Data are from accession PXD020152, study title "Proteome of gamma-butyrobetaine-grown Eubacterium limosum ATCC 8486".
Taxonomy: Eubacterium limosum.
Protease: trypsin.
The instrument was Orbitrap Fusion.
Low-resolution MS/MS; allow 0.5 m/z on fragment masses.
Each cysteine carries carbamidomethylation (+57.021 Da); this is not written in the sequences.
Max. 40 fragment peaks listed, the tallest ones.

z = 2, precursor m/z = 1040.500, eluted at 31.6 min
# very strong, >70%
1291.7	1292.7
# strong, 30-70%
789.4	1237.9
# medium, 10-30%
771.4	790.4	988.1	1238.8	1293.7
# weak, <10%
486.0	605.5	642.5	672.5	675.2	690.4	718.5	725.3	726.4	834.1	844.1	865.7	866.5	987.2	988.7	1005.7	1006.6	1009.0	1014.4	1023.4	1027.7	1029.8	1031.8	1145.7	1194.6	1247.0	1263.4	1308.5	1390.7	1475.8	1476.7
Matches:
  AGVEEGM[+15.9949]VPGGGSAFIETLDK, probability 90%
PTMs: oxidation on M7
Calculated monoisotopic mass: 2078.9830 Da
Stretches of unproven order: A1-M7, G10-A14, E17-K21
Labelled peaks: 605.5 y(5); 690.4 b(7); 718.5 y(6); 771.4 b(8)-H2O; 789.4 b(8); 790.4 b(8) 13C; 865.7 y(7); 1006.6 y(9)-NH3; 1194.6 y(12); 1291.7 y(13); 1292.7 y(13) 13C; 1390.7 y(14); 1475.8 b(16); 1476.7 b(16) 13C